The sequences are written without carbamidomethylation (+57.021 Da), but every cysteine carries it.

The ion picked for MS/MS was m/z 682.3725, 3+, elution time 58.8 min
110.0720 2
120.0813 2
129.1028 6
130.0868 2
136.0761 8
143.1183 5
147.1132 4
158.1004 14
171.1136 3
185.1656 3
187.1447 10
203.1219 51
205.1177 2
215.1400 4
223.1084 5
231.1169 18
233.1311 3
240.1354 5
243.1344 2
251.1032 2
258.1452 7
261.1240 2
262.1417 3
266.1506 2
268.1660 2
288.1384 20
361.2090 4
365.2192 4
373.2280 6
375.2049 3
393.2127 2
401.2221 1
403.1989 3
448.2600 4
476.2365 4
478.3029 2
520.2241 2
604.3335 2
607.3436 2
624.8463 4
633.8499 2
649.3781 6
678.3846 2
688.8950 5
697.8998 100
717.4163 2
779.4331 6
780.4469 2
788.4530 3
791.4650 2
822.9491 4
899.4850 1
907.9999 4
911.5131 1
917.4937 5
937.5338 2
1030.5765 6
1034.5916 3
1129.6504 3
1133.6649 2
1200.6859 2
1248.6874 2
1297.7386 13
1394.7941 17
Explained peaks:
- 147.1132: y1
- 262.1417: y2
- 361.2090: y3
- 476.2365: y4
- 604.3335: y5
- 717.4163: y6
- 788.4530: y7
- 917.4937: y8
- 1030.5765: y9
- 1129.6504: y10
- 1200.6859: y11
- 1297.7386: y12
- 649.3781: y12^2+
- 1394.7941: y13
- 697.8998: y13^2+
- 779.4331: y14^2+
- 822.9491: y15^2+
- 907.9999: y17^2+
- 231.1169: b2
- 288.1384: b3
- 401.2221: b4
- 129.1028: y1-H2O
- 130.0868: y1-NH3
- 899.4850: y8-H2O
- 688.8950: y13-H2O^2+
- 203.1219: a2
- 373.2280: a4
- 143.1183: int. GL-CO
- 171.1136: int. GL
- 215.1400: int. IE-CO
- 223.1084: int. SY-CO
- 233.1311: int. YP-CO
- 240.1354: int. GLS-H2O
- 243.1344: int. IE
- 251.1032: int. SY
- 258.1452: int. GLS
- 261.1240: int. YP
- 266.1506: int. PPA
- 268.1660: int. PAV
- 365.2192: int. PPAV
- 478.3029: int. PPAVI
- 607.3436: int. PPAVIE
- 136.0761: imm. Y
Top hit: MVGLSYPPAVIEALKDVDK
Certainty: very strong, 99%
Not ruled out: nothing close
Modifications: none; Elemental formula: C93H153N21O28S; Theoretical neutral mass: 2044.0915 Da; Precursor mass error: +2.1 ppm; Intensity explained: 84%; Bond coverage: 17 of 18; Taxon: Homo sapiens; Precursor neutral mass: 2044.096 Da

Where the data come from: The sample was obtained from Homo sapiens. Precursors were fragmented using HCD.